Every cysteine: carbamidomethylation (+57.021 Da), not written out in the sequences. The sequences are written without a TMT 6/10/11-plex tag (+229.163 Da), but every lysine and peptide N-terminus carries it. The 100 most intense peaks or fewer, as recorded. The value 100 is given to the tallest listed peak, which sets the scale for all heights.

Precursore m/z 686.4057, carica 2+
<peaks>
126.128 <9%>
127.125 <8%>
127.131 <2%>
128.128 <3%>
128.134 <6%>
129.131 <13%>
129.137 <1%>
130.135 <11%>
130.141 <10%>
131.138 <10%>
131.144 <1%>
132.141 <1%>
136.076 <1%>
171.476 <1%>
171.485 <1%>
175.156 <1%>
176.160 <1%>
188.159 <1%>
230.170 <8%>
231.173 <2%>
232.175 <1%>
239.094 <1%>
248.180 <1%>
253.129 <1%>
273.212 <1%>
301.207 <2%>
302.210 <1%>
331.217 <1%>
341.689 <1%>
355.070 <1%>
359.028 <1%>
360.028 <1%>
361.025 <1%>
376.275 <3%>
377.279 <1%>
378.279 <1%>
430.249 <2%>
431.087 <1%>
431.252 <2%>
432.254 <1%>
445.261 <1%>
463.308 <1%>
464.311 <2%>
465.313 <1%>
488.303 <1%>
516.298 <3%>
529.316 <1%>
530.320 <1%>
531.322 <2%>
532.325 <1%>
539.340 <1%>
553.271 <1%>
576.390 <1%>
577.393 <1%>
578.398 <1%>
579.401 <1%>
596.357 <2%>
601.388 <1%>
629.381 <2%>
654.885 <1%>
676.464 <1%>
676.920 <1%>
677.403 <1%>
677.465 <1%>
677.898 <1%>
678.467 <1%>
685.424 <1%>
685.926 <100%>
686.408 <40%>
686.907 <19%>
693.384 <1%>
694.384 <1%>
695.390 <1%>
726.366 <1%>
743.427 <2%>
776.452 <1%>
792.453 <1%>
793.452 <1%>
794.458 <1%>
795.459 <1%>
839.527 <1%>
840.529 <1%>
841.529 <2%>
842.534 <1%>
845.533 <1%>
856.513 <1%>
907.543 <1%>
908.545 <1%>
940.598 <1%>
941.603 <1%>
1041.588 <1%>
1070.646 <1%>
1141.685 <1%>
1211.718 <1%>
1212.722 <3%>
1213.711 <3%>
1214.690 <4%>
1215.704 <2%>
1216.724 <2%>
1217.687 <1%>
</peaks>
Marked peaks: 126.128 reporter, 127.125 reporter, 127.131 reporter, 128.128 reporter, 128.134 reporter, 129.131 reporter, 129.137 reporter, 130.135 reporter, 130.141 reporter, 131.138 reporter, 131.144 reporter, 132.141 reporter 13C, 136.076 imm Y, 230.170 cleaved tag, 231.173 cleaved tag 13C, 232.175 cleaved tag 13C2, 331.217 b1, 376.275 y1, 377.279 y1 13C, 445.261 b2, 488.303 a3, 516.298 b3, 539.340 y2, 596.357 y3, 601.388 a4, 629.381 b4, 677.403 precursor-18^2+, 677.898 precursor-17^2+, 686.408 precursor^2+, 686.907 precursor^2+ 13C, 743.427 y4, 776.452 b5, 856.513 y5, 1041.588 y7
Match: TNAIFGYK (confidence 99%)
Molecular formula: C59[13C]8H104N12[15N]2O16
Mass error: +0.3 ppm
Explained intensity: 49%
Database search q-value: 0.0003
Protein: Outer membrane homotrimeric porin (DQK91_00960, A0A6P1ZL49)
Position in protein: 431-438
Residues the ladder does not order: none

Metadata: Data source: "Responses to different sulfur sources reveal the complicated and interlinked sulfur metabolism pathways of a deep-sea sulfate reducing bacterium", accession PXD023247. The sample was prepared from Oceanidesulfovibrio marinus. The sample: run type: fraction series; strain: CS1; material: cells. Digestion was done with trypsin. Run on Q Exactive Plus, fragmented with HCD.